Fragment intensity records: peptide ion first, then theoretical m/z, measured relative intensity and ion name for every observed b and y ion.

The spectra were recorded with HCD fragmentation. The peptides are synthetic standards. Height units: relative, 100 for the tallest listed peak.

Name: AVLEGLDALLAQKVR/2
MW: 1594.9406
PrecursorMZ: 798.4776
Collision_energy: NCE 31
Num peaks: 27
171.11 69 b2
175.12 46 y1
274.19 10 y2
284.20 48 b3
402.28 17 y3
413.24 22 b4
470.26 26 b5
530.34 23 y4
563.85 8 y10^2
583.34 13 b6
592.36 42 y11^2
601.38 62 y5
656.88 36 y12^2
698.37 14 b7
713.42 90 y13^2
714.46 76 y6
762.96 7 y14^2
769.41 16 b8
827.55 47 y7
882.49 11 b9
898.58 65 y8
995.58 5 b10
1013.61 100 y9
1126.69 26 y10
1183.72 96 y11
1312.76 53 y12
1425.84 24 y13

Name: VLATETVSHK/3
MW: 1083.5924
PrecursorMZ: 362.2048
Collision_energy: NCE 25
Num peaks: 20
147.11 9 y1
186.11 1 y3^2
213.16 28 b2
235.64 2 y4^2
284.17 9 y2
284.20 2 b3
286.16 5 y5^2
350.68 9 y6^2
371.20 36 y3
385.24 3 b4
401.21 54 y7^2
436.73 100 y8^2
470.27 25 y4
493.27 40 y9^2
514.29 2 b5
571.32 50 y5
615.33 1 b6
700.36 51 y6
801.41 38 y7
872.45 10 y8

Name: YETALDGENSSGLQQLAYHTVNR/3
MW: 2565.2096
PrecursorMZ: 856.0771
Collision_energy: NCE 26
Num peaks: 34
175.12 4 y1
289.16 4 y2
293.11 47 b2
313.67 3 y5^2
388.23 4 y3
394.16 23 b3
430.72 5 y7^2
465.20 12 b4
489.28 10 y4
551.29 3 y9^2
578.28 9 b5
615.32 3 y10^2
626.34 13 y5
693.31 8 b6
700.38 9 y12^2
743.89 9 y13^2
750.33 2 b7
787.41 17 y14^2
789.40 15 y6
844.43 33 y15^2
860.44 14 y7
879.37 3 b8
908.95 9 y16^2
937.46 69 y17^2
973.52 9 y8
994.97 100 y18^2
1051.52 54 y19^2
1087.04 35 y20^2
1101.58 9 y9
1137.56 52 y21^2
1202.08 5 y22^2
1229.64 6 y10
1342.72 2 y11
1399.74 5 y12

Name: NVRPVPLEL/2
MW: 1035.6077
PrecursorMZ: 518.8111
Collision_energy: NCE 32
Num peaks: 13
132.10 25 y1
261.14 5 y2
283.67 7 b5^2
332.20 16 b6^2
370.22 10 b3
388.74 2 b7^2
453.26 4 b8^2
471.28 9 y4
566.34 100 b5
663.39 2 b6
776.48 68 b7
823.50 5 y7
905.52 37 b8

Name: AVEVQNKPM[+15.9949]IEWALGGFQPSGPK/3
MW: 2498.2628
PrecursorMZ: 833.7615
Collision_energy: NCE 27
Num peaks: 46
147.11 1 y1
171.11 29 b2
243.14 2 y5^2
244.17 3 y2
300.16 32 b3
301.19 3 y3
388.22 1 y4
399.22 13 b4
437.72 1 y9^2
485.27 38 y5
494.27 5 y10^2
507.26 2 b9^2
527.28 5 b5
529.79 1 y11^2
563.80 3 b10^2
613.33 8 y6
622.82 2 y12^2
628.32 14 b11^2
721.36 16 b12^2
756.88 23 b13^2
760.40 9 y7
769.42 4 b7
813.42 3 b14^2
817.41 29 y15^2
817.42 29 y8
841.93 2 b15^2
865.93 2 y16^2
870.44 2 b16^2
874.44 100 y9
929.98 4 y17^2
987.00 5 y18^2
987.53 43 y10
1013.51 2 b9
1051.03 6 y19^2
1056.53 1 b19^2
1058.56 18 y11
1100.56 8 y20^2
1126.59 3 b10
1165.09 7 y21^2
1214.62 1 y22^2
1244.64 9 y12
1255.64 14 b11
1373.68 2 y13
1441.71 1 b12
1512.75 2 b13
1730.86 1 y16

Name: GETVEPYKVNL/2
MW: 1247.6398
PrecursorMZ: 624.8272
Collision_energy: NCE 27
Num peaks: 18
132.10 12 y1
187.07 17 b2
246.14 12 y2
288.12 29 b3
345.21 2 y3
367.22 6 y6^2
387.19 15 b4
473.31 7 y4
516.23 9 b5
559.28 15 b10^2
636.37 5 y5
733.42 100 y6
862.47 42 y7
904.44 3 b8
961.54 8 y8
1003.51 18 b9
1062.58 6 y9
1117.55 10 b10

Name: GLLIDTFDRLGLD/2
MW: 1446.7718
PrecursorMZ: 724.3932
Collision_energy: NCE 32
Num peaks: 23
134.04 2 y1
171.11 35 b2
247.13 6 y2
284.20 85 b3
304.15 2 y3
397.28 5 b4
417.23 2 y4
418.22 1 y7^2
468.74 1 y8^2
512.31 1 b5
516.28 1 b9^2
573.34 15 y5
601.33 1 b11^2
613.36 1 b6
688.36 14 y6
835.43 20 y7
936.48 40 y8
1031.55 10 b9
1051.51 100 y9
1144.64 4 b10
1164.59 42 y10
1201.66 9 b11
1277.67 8 y11